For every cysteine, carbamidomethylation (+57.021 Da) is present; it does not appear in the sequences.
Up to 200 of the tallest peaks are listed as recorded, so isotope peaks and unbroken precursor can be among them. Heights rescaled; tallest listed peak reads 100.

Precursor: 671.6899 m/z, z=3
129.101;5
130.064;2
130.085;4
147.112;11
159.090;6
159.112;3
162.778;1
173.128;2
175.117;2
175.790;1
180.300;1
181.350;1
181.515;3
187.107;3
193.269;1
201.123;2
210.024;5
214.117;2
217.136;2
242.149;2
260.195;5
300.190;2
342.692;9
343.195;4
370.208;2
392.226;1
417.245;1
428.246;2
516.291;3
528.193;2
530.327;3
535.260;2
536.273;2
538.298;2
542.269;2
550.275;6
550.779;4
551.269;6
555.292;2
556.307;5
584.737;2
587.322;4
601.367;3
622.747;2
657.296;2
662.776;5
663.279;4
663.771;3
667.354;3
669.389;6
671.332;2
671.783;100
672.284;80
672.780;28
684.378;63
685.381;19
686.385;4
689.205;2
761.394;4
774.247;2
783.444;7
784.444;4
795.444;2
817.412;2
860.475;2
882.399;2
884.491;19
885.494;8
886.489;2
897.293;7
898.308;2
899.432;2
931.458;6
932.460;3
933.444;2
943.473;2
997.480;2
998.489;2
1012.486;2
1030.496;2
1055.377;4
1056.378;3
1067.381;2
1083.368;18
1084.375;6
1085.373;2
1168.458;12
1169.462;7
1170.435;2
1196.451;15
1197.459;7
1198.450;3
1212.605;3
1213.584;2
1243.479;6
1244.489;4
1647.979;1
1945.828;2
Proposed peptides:
* SVLQQIGGCSVTVPANVQR, very strong, 99%
Chemical formula: C84H145N27O28S
Calculated mass: 2012.0473 Da
Mass error: +0.3 ppm
Intensity explained: 30%
Cleavages seen: 14 of 18
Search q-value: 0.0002
Taxon: Homo sapiens
Measured neutral mass: 2012.048 Da
Stretches of unproven order: S1-V2, N16-Q18
Peak annotations: 159.112: a2, 173.128: internal-VT-CO, 175.117: y1, 187.107: b2, 201.123: internal-VT, 214.117: internal-NV, 242.149: internal-LQ, 300.190: b3, 342.692: y6++, 343.195: y6++ M+1, 370.208: internal-LQQ, 392.226: y7++, 428.246: b4, 516.291: y4, 538.298: b5-H2O, 556.307: b5, 587.322: y5, 667.354: y6-NH3, 669.389: b6, 684.378: y6, 685.381: y6 M+1, 686.385: y6 M+2, 783.444: b8, 784.444: b8 M+1, 884.491: y8, 885.494: y8 M+1, 943.473: b9, 1012.486: b10-H2O, 1030.496: b10, 1212.605: b12-H2O, 1213.584: b12-NH3

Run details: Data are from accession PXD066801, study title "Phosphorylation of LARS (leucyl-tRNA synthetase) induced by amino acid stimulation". Derived from Homo sapiens. Sample conditions: strain: HEK293T; material: cells; genotype: overexpression of FLAG-tagged LARS; extract: anti-FLAG affinity purification, in-gel digest of LARS band. Protease: trypsin. Tandem mass spectra were obtained on Orbitrap Eclipse.